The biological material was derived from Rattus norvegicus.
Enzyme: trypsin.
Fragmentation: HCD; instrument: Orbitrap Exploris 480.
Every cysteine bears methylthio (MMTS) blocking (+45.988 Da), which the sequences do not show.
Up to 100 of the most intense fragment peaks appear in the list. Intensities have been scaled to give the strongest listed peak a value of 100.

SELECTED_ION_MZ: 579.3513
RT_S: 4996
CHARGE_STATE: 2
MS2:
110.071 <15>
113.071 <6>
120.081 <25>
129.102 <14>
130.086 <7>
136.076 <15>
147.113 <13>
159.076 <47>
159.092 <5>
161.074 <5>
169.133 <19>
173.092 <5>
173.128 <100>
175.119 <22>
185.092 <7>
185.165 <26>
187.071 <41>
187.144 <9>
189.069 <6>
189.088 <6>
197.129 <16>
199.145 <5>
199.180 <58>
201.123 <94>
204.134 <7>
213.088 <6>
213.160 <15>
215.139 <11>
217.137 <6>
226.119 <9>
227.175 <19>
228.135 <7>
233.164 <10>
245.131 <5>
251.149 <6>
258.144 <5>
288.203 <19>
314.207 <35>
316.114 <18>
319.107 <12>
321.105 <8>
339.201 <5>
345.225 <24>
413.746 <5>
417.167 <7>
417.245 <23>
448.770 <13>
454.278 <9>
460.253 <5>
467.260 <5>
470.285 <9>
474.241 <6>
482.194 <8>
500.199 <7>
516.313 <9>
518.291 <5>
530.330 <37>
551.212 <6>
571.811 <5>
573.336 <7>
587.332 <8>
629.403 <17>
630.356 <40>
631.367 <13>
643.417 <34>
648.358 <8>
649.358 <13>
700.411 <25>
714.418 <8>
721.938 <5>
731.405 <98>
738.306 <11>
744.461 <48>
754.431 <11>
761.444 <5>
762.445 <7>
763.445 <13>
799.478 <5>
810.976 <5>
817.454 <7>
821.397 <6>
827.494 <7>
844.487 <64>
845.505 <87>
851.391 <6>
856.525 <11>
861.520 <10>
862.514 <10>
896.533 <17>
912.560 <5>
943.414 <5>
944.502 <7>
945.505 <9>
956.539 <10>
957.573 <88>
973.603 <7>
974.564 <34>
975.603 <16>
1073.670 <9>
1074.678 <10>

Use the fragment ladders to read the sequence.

The precursor ion at m/z 579.3513 carries charge 2+, so its neutral mass is 1156.688 Da.

y ladder (C-terminus first), start = water + proton (19.018):
y1 175.119: +156.101 = R
y2 288.203: +113.084 = L/I
y3 345.225: +57.022 = G
y4 460.253: +115.028 = D
y5 573.336: +113.083 = L/I
y6 630.356: +57.020 = G
y7 731.405: +101.049 = T
y8 844.487: +113.082 = L/I
y9 957.573: +113.086 = L/I
Gap from the last y ion to MH+: 200.12 = a gap, perhaps L/I + S, or T + V

Stepping through the b ions from the N-terminus, beginning from a proton (1.007):
b2 201.123: +200.116 = a gap, perhaps L/I + S, or T + V
b3 314.207: +113.084 = L/I

Result: <200.116>LLTGLDGLR, incomplete where a mass is shown. Mass does not tell L from I, so L stands for either.

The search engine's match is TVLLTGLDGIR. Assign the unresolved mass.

- TV: calculated 200.116, observed 200.116
The peptide's calculated mass is 1156.682 Da.

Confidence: 99%
Marked peaks: 173.128: a2, 175.119: y1, 201.123: b2, 288.203: y2, 314.207: b3, 345.225: y3, 413.746: y8-H2O²⁺, 460.253: y4, 470.285: y9-H2O²⁺, 573.336: y5, 630.356: y6, 731.405: y7, 844.487: y8, 957.573: y9